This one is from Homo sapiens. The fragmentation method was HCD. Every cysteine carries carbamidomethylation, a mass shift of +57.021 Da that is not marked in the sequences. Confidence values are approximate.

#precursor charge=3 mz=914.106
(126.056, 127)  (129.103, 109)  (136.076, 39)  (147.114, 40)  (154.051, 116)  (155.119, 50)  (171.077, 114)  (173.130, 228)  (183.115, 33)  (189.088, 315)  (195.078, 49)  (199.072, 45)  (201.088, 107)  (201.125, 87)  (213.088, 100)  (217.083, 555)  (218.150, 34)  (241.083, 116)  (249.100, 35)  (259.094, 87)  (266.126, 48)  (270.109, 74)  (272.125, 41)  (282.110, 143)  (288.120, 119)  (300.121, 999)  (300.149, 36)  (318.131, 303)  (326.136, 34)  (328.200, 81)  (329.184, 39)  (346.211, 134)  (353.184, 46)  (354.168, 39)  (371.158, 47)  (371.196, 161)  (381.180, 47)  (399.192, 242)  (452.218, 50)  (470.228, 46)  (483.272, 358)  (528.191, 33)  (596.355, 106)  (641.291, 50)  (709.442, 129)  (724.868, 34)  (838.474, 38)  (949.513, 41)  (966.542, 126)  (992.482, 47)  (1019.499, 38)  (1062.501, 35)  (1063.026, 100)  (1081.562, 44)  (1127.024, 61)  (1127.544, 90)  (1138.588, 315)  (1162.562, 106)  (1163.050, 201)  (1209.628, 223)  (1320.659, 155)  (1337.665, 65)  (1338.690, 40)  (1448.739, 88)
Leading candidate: SETVAESAEEELQQAGDQELLHQAK
Probability correct: 99%
Also possible: nothing close
Molecular formula: C113H182N32O47
Theoretical neutral mass: 2739.2835 Da
Taxon: Homo sapiens
Measured neutral mass: 2739.296 Da
Fragment annotation:
y_1 +K	147.114
y_2 +A	218.150
y_3 +Q	346.211
y_4 +H	483.272
y_5 +L	596.355
y_6 +L	709.442
y_7 +E	838.474
y_8 +Q	966.542
y_9 +D	1081.562
y_10 +G	1138.588
y_11 +A	1209.628
y_19 2+	1062.501
y_20 2+ +E	1127.024
y_21 2+ +A	1162.562
b_2 +SE	217.083
b_3 +T	318.131
y_1-H2O	129.103
y_2-NH3	201.125
y_3-H2O	328.200
y_3-NH3	329.184
y_8-NH3	949.513
y_12-NH3	1320.659
y_13-NH3	1448.739
y_13-NH3 2+	724.868
b_2-H2O	199.072
b_3-H2O	300.121
b_4-H2O	399.192
b_5-H2O	470.228
a_2	189.088
int. AE	201.088
int. EE-H2O	241.083
int. EE	259.094
int. HQ	266.126
int. AES-H2O	270.109
int. AES	288.120
int. ELQ-H2O	353.184
int. ELQ	371.196